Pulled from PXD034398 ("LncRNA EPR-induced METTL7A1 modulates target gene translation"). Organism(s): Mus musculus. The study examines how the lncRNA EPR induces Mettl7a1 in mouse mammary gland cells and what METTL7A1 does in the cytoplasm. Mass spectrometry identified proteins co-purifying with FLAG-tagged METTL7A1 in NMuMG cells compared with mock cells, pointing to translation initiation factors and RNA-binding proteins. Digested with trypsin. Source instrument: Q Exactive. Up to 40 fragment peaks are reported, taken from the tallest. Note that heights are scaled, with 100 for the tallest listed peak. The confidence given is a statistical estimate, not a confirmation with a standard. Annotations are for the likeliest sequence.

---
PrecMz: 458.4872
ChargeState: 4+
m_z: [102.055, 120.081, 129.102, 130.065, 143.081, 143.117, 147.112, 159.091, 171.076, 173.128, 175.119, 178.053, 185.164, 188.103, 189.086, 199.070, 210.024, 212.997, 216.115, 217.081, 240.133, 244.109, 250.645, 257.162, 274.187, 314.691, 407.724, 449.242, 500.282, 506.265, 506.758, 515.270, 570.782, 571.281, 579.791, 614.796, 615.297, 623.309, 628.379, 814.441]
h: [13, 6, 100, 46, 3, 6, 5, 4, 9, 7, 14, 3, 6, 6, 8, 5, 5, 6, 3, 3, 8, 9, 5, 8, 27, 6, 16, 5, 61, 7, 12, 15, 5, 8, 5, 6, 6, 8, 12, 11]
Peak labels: 102.06 E immonium, 159.09 W immonium, 171.08 TS-H2O internal, 175.12 y1+, 189.09 TS internal, 199.07 SE-H2O internal, 216.12 GW-CO internal, 217.08 SE internal, 244.11 GW internal, 250.65 y4++, 257.16 y2-NH3+, 274.19 y2+, 314.69 y5++, 407.72 y7++, 449.24 y8-H2O++, 500.28 y4+, 506.27 y9-H2O++, 506.76 y9-NH3++, 515.27 y9++, 570.78 y10-H2O++, 571.28 y10-NH3++, 579.79 y10++, 614.80 y11-NH3++, 615.30 y11-NH3++ M+1, 623.31 y11++, 628.38 y5+, 814.44 y7+
Likeliest peptide: IKGWTSENTGEKPEVR
Assignment confidence: 99%
Other possibilities: none found
Molecular formula: C79H127N23O27
Calculated mass: 1829.9272 Da
Mass error: -4.1 ppm
Cleavages seen: 8 of 15
Taxon: Mus musculus
Order not fixed by the main ion series: I1-T5, N8-T9, G10-E11, P13-E14